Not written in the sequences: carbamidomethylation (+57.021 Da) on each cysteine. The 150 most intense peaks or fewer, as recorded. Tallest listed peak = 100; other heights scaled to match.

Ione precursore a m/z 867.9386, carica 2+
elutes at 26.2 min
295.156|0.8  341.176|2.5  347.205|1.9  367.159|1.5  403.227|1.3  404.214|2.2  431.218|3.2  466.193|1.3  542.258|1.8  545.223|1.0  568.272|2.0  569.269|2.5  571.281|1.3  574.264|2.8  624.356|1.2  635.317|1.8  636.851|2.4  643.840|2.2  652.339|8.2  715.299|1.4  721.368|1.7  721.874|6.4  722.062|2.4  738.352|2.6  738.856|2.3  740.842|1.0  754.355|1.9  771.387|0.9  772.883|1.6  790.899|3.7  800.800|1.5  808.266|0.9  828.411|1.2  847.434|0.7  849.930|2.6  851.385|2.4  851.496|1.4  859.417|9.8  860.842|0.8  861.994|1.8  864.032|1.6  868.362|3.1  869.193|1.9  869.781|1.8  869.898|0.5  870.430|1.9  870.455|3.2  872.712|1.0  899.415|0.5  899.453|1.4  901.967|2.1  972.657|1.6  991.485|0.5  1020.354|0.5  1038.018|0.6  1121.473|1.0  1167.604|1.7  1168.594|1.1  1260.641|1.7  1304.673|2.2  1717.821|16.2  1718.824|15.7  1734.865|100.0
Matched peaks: [(431.218, "b4"), (568.272, "b5"), (635.317, "y5-NH3"), (643.840, "y11-H2O^2+"), (652.339, "y5"), (721.368, "y12^2+"), (851.385, "b8-H2O"), (859.417, "precursor-NH3^2+"), (1167.604, "y10"), (1304.673, "y11"), (1734.865, "precursor")]
Assignment: GVHHHDVSTITTQFR [probable]
Modified residues: none
Molecular formula: C75H115N25O23
Backbone bonds with an ion: 4 of 14
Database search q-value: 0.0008
From protein: GTP cyclohydrolase 1 (folE, Q9AAY3)
Position in protein: 179-193
Organism: Caulobacter vibrioides
Neutral mass: 1733.863 Da

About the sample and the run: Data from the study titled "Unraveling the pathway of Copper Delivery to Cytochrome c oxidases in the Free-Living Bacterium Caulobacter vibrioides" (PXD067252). Origin (species): Caulobacter vibrioides NA1000. Peptides were generated by digestion with trypsin. Spectra from timsTOF Pro.